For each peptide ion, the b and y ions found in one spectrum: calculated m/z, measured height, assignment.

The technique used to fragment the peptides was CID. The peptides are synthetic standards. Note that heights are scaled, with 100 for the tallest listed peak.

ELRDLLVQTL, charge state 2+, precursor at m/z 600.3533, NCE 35
(233.150 35) [y2]|(243.134 2) [b2]|(361.208 48) [y3]
(399.235 5) [b3]|(420.253 3) [b7^2]|(460.277 16) [y4]
(479.290 5) [y8^2]|(484.282 17) [b8^2]|(514.262 3) [b4]
(534.806 75) [b9^2]|(535.832 73) [y9^2]|(573.361 28) [y5]
(627.346 8) [b5]|(686.445 3) [y6]|(740.430 41) [b6]
(801.472 3) [y7]|(839.499 100) [b7]|(957.573 3) [y8]
(967.557 57) [b8]|(1068.605 4) [b9]|(1070.657 1) [y9]

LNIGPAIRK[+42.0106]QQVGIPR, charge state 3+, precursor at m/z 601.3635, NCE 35
(228.134 14) [b2]|(272.172 1) [y2]|(341.218 5) [b3]
(398.240 4) [b4]|(442.277 6) [y4]|(541.346 3) [y5]
(562.338 10) [y9^2]|(566.330 1) [b6]|(567.343 3) [b10^2]
(618.880 4) [y10^2]|(631.372 3) [b11^2]|(669.404 2) [y6]
(680.907 4) [b12^2]|(702.925 63) [y12^2]|(731.436 100) [y13^2]
(765.959 1) [b14^2]|(787.978 36) [y14^2]|(845.000 4) [y15^2]

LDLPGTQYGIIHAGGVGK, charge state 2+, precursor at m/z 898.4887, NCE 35
(360.224 1) [y4]|(417.246 4) [y5]|(439.255 2) [b4]
(488.283 6) [y6]|(625.342 12) [y7]|(650.854 2) [y13^2]
(654.851 5) [b12^2]|(679.365 1) [y14^2]|(718.880 11) [b14^2]
(725.383 2) [b7]|(727.891 100) [y15^2]|(738.426 13) [y8]
(784.433 76) [y16^2]|(796.925 2) [b16^2]|(825.436 2) [b17^2]
(841.947 4) [y17^2]|(851.510 3) [y9]|(888.446 8) [b8]
(908.531 11) [y10]|(1058.552 4) [b10]|(1071.595 25) [y11]
(1171.636 4) [b11]|(1199.653 4) [y12]|(1300.701 2) [y13]
(1308.695 6) [b12]|(1357.722 2) [y14]|(1379.732 4) [b13]
(1436.753 1) [b14]|(1454.775 7) [y15]|(1592.843 3) [b16]

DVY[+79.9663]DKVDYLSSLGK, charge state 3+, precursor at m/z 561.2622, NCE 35
(215.103 6) [b2]|(302.687 1) [y6^2]|(317.218 1) [y3]
(384.219 2) [y7^2]|(404.250 3) [y4]|(441.732 2) [y8^2]
(458.132 5) [b3]|(491.282 15) [y5]|(539.710 7) [b8^2]
(555.314 6) [y10^2]|(573.159 1) [b4]|(596.252 4) [b9^2]
(604.366 8) [y6]|(612.827 3) [y11^2]|(639.768 2) [b10^2]
(683.284 3) [b11^2]|(701.254 4) [b5]|(734.342 100) [y12^2]
(739.826 2) [b12^2]|(767.430 5) [y7]|(768.337 3) [b13^2]
(783.876 1) [y13^2]|(800.323 1) [b6]|(882.457 3) [y8]
(915.350 1) [b7]|(1078.413 2) [b8]

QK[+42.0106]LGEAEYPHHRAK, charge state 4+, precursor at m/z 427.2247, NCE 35
(218.150 1) [y2]|(235.142 4) [b4^2]|(256.159 2) [y4^2]
(299.171 19) [b2]|(303.500 10) [y7^3]|(324.688 8) [y5^2]
(335.182 11) [b6^2]|(346.514 4) [y8^3]|(370.193 53) [y9^3]
(373.214 35) [y6^2]|(374.251 3) [y3]|(399.703 5) [b7^2]
(412.255 15) [b3]|(413.207 7) [y10^3]|(432.214 2) [y11^3]
(454.746 62) [y7^2]|(469.277 23) [b4]|(469.909 7) [y12^3]
(481.235 2) [b8^2]|(511.310 16) [y4]|(519.267 100) [y8^2]
(520.595 9) [b13^3]|(526.611 2) [y13^3]|(529.761 6) [b9^2]
(554.786 59) [y9^2]|(598.320 40) [b5]|(619.307 3) [y10^2]
(647.818 1) [y11^2]|(648.369 1) [y5]|(669.357 8) [b6]
(780.389 4) [b13^2]|(798.399 6) [b7]

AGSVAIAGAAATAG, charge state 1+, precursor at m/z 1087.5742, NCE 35
(570.325 7) [b7]|(589.294 7) [y8]|(627.346 3) [b8]
(698.383 17) [b9]|(769.420 38) [b10]|(840.457 59) [b11]
(941.505 66) [b12]|(1012.542 100) [b13]

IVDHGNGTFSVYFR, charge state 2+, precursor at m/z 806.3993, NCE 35
(322.187 6) [y2]|(328.187 1) [b3]|(465.246 13) [b4]
(485.251 27) [y3]|(522.267 8) [b5]|(564.278 2) [b11^2]
(584.319 8) [y4]|(636.310 13) [b6]|(642.810 59) [y11^2]
(671.351 21) [y5]|(693.331 6) [b7]|(700.323 46) [y12^2]
(749.857 25) [y13^2]|(794.379 4) [b8]|(818.420 20) [y6]
(919.467 14) [y7]|(941.448 7) [b9]|(976.489 38) [y8]
(1028.480 4) [b10]|(1090.532 36) [y9]|(1127.548 11) [b11]
(1147.553 100) [y10]|(1284.612 7) [y11]|(1290.611 7) [b12]
(1399.639 11) [y12]|(1437.680 5) [b13]

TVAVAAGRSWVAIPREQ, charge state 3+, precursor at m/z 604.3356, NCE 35
(201.123 2) [b2]|(265.140 2) [y4^2]|(272.160 2) [b3]
(321.682 3) [y5^2]|(357.201 2) [y6^2]|(371.229 3) [b4]
(406.735 4) [y7^2]|(442.266 2) [b5]|(500.272 20) [b10^2]
(513.303 3) [b6]|(529.273 100) [y4]|(549.806 43) [b11^2]
(585.325 61) [b12^2]|(621.341 1) [y10^2]|(642.357 100) [y5]
(649.852 8) [y11^2]|(685.370 11) [y12^2]|(690.393 1) [b14^2]
(713.394 35) [y6]|(720.889 22) [y13^2]|(726.426 2) [b8]
(768.444 1) [b15^2]|(770.423 7) [y14^2]|(805.942 42) [y15^2]
(812.462 8) [y7]|(813.458 6) [b9]|(832.965 3) [b16^2]
(999.537 7) [b10]|(1098.605 2) [b11]|(1169.643 8) [b12]

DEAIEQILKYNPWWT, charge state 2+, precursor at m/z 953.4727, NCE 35
(306.145 2) [y2]|(316.114 1) [b3]|(429.198 2) [b4]
(558.241 3) [b5]|(589.277 26) [y4]|(602.316 2) [b10^2]
(659.338 4) [b11^2]|(686.299 2) [b6]|(703.320 9) [y5]
(707.864 8) [b12^2]|(739.377 1) [y11^2]|(795.919 3) [y12^2]
(799.383 15) [b7]|(800.904 19) [b13^2]|(831.438 4) [y13^2]
(866.383 11) [y6]|(893.944 100) [b14^2]|(895.959 12) [y14^2]
(912.467 24) [b8]|(994.478 16) [y7]|(1040.562 9) [b9]
(1107.562 10) [y8]|(1203.626 15) [b10]|(1220.646 3) [y9]
(1317.668 50) [b11]|(1348.705 4) [y10]|(1477.747 2) [y11]
(1600.801 10) [b13]